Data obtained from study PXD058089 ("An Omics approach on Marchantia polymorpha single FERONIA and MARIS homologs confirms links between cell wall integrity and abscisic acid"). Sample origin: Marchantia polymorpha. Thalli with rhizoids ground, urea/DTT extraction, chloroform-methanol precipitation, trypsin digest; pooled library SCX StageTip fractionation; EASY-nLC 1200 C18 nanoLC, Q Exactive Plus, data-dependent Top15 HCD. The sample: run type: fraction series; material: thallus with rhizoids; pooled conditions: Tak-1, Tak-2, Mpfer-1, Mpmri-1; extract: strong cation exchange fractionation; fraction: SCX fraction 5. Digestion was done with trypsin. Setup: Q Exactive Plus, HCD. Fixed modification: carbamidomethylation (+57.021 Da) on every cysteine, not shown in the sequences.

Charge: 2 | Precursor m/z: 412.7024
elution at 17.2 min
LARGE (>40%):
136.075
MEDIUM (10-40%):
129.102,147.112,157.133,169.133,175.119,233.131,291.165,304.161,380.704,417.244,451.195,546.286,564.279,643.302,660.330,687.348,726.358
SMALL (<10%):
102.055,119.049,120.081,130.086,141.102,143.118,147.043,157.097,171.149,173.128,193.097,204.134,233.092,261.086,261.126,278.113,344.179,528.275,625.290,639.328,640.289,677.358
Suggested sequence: M[Oxidation]ILCSGK (99%)
Modifications: oxidation on M1
Molecular formula: C33H61N9O11S2
Precursor error: -3.6 ppm
Matched intensity: 32%
Protein match: 2-oxoglutarate dehydrogenase, mitochondrial (AXG93_4188s1010, A0A176WDE6)
Position in protein: 914-920
Species: Marchantia polymorpha
Residues whose order the peaks leave open: none
Assignments: 564.28 -> y5 | 233.13 -> a2 | 380.70 -> prec-CH4SO 2+ | 129.10 -> y1-H2O | 451.20 -> y4 | 147.11 -> y1 | 291.17 -> y3 | 204.13 -> y2 | 130.09 -> y1-NH3 | 261.13 -> b2 | 677.36 -> y6